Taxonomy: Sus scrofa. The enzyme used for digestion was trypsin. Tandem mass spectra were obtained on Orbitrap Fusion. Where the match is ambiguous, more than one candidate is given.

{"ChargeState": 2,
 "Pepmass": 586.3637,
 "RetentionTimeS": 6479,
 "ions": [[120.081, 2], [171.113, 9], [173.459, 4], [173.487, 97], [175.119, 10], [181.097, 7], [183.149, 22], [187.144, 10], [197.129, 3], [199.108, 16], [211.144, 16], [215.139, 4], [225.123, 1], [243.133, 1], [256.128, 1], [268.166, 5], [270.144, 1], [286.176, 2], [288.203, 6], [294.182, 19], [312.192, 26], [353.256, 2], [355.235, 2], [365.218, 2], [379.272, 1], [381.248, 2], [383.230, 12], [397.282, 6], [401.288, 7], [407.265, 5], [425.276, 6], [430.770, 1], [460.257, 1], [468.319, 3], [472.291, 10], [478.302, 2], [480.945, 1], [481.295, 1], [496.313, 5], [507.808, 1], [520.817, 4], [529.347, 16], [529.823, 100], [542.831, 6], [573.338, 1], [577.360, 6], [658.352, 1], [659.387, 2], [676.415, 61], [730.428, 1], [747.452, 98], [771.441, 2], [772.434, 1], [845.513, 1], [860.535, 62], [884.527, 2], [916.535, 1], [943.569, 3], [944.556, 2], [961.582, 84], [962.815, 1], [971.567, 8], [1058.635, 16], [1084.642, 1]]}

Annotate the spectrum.
120.081 imm F | 171.113 internal-PT-CO | 175.119 y1 | 181.097 internal-PT-H2O | 183.149 a2 | 187.144 internal-TL-CO | 197.129 internal-TL-H2O | 199.108 internal-PT | 211.144 b2 | 215.139 internal-TL | 268.166 internal-TLA-H2O | 286.176 internal-TLA | 288.203 y2 | 294.182 b3-H2O | 312.192 b3 | 355.235 internal-QLL | 383.230 internal-PTLA | 397.282 a4 | 401.288 y3 | 407.265 b4-H2O | 425.276 b4 | 430.770 y7^2 | 460.257 internal-LAFQ | 468.319 a5 | 472.291 y8-H2O^2 | 478.302 b5-H2O | 481.295 y8^2 | 496.313 b5 | 520.817 y9-H2O^2 | 529.347 y4 | 529.823 y9^2 | 577.360 precursor-H2O^2 | 658.352 internal-PTLAFQ | 659.387 y5-NH3 | 676.415 y5 | 730.428 y6-NH3 | 747.452 y6 | 771.441 b7 | 860.535 y7 | 884.527 b8 | 943.569 y8-H2O | 944.556 y8-NH3 | 961.582 y8 | 1058.635 y9

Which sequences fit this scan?
LPTLAFQLLR
How sure: firm

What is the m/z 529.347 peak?
Peak m/z 529.347 -> y4: the last 4 residues (QLLR), charge 1+.

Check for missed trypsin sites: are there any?
None were missed.